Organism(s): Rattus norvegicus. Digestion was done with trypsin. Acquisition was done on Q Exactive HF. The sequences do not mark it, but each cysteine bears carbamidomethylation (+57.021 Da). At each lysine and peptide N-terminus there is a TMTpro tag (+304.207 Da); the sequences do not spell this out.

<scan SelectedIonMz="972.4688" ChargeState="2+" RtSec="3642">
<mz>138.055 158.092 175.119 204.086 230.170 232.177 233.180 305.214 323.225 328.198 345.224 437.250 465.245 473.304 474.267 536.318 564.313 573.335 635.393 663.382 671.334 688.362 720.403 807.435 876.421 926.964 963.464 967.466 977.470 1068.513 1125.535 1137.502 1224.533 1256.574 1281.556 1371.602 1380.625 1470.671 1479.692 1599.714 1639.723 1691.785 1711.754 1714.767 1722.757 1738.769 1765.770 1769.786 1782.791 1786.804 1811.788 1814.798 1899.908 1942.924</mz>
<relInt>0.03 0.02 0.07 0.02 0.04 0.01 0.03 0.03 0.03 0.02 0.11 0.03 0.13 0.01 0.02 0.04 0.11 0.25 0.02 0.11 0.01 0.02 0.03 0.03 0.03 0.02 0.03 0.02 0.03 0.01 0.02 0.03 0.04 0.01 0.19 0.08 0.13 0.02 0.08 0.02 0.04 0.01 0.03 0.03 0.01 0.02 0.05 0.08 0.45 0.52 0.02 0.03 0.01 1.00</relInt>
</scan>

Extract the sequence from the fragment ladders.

The precursor has m/z 972.4688 and charge 2+, which gives a neutral mass of 1942.923 Da.

y series | from C-terminus | start H2O + H+ (19.018):
y1 175.119: +156.101 = R
y3 345.224: +170.105 = perhaps A + V, or G + L/I (order unknown)
y4 474.267: +129.043 = E
y5 573.335: +99.068 = V
y6 688.362: +115.027 = D
y8 876.421: +188.059 = perhaps G + M (order unknown)
y9 977.470: +101.049 = T
y10 1137.502: +160.032 = C(+57.02)
y11 1224.533: +87.031 = S
y12 1281.556: +57.023 = G
y13 1380.625: +99.069 = V
y14 1479.692: +99.067 = V
The whole peptide (MH+) lies 464.24 above the last y ion, matching C(+57.02) with the terminal +304.21

b ladder (N-terminus first), start = proton (1.007):
b1 465.245: +464.238 = C(+57.02) with the terminal +304.21
b2 564.313: +99.068 = V
b3 663.382: +99.069 = V
b4 720.403: +57.021 = G
b5 807.435: +87.032 = S
b6 967.466: +160.031 = C(+57.02)
b7 1068.513: +101.047 = T
b8 1125.535: +57.022 = G
b9 1256.574: +131.039 = M
b10 1371.602: +115.028 = D
b11 1470.671: +99.069 = V
b12 1599.714: +129.043 = E
Last b -> MH+ - H2O (whole peptide): 326.21 = a gap, not read here

Putting the steps together: CVVGSCTGMDVE[170.105 Da]R. This is not a full sequence.

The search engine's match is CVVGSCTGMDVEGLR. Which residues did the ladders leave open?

170.105 = GL (calculated 170.106)
Total: 1942.924 Da calculated, 1942.923 Da from the precursor.

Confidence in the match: firm
Interpreted peaks:
mz,ion
158.092,y1-NH3
175.119,y1
305.214,cleaved tag
328.198,y3-NH3
345.224,y3
437.250,a1
465.245,b1
474.267,y4
536.318,a2
564.313,b2
573.335,y5
663.382,b3
671.334,y6-NH3
688.362,y6
720.403,b4
807.435,b5
876.421,y8
963.464,parent-H2O²⁺
967.466,b6
977.470,y9
1068.513,b7
1125.535,b8
1137.502,y10
1224.533,y11
1256.574,b9
1281.556,y12
1371.602,b10
1380.625,y13
1470.671,b11
1479.692,y14
1599.714,b12